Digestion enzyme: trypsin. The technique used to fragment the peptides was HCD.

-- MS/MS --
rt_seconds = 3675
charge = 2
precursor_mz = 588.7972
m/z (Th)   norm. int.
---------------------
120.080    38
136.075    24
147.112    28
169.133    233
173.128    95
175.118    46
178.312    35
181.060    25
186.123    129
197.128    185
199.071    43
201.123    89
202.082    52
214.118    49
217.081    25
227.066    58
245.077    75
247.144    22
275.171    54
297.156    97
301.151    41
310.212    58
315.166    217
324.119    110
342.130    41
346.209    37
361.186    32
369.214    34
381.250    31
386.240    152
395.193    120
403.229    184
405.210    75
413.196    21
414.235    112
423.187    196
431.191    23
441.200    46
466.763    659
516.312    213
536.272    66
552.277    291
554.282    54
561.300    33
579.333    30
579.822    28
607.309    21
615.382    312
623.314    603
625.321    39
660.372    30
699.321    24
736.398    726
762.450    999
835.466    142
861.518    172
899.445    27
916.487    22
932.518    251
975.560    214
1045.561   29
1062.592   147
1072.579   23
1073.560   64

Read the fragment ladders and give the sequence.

Precursor: m/z 588.7972; charge: 2+; neutral mass: 1175.580 Da.

y series, read from the C-terminus, beginning at water plus a proton (19.018):
y1 175.118: +156.100 = R
y3 405.210: +230.092 = a mass that would fit E + T, or M + V
y4 552.277: +147.067 = F
y5 623.314: +71.037 = A
y6 736.398: +113.084 = L/I
y7 835.466: +99.068 = V
y8 932.518: +97.052 = P
Subtract the last y ion from the whole peptide (MH+): 244.07 = a mass that would fit D + E, or M(+15.99) + P

Beginning at a proton (1.007), read the b ions from the N-terminus:
b2 245.077: +244.070 = a mass that would fit D + E, or M(+15.99) + P
b3 342.130: +97.053 = P
b4 441.200: +99.070 = V
b5 554.282: +113.082 = L/I
b6 625.321: +71.039 = A

Partial sequence: [gap 244.070]PVLAF[gap 230.092]R. I and L are not distinguished.

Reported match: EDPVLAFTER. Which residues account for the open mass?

Gap 244.070 -> ED (244.070)
Gap 230.092 -> TE (230.090)
The peptide's calculated mass is 1175.582 Da.

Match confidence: 99%
Interpreted peaks:
- F immonium, 120.080
- internal PV-CO, 169.133
- y1, 175.118
- internal PV, 197.128
- a2, 217.081
- b2-H2O, 227.066
- b2, 245.077
- internal PVL, 310.212
- b3-H2O, 324.119
- b3, 342.130
- internal PVLA, 381.250
- y3, 405.210
- b4-H2O, 423.187
- b4, 441.200
- y8^2+, 466.763
- b5-H2O, 536.272
- y4, 552.277
- b5, 554.282
- b6-H2O, 607.309
- y5, 623.314
- b6, 625.321
- y6, 736.398
- y7, 835.466
- y8, 932.518
Apparently also in the isolation window: LSNVFVIGAGAK (2+), giving y1 147.112, b2 201.123, y3 275.171, b3 315.166, y4 346.209, y5 403.229, b4 414.235, y6 516.312, b5 561.300, y7 615.382, b6 660.372, y8 762.450, y9 861.518, y10 975.560, y11 1062.592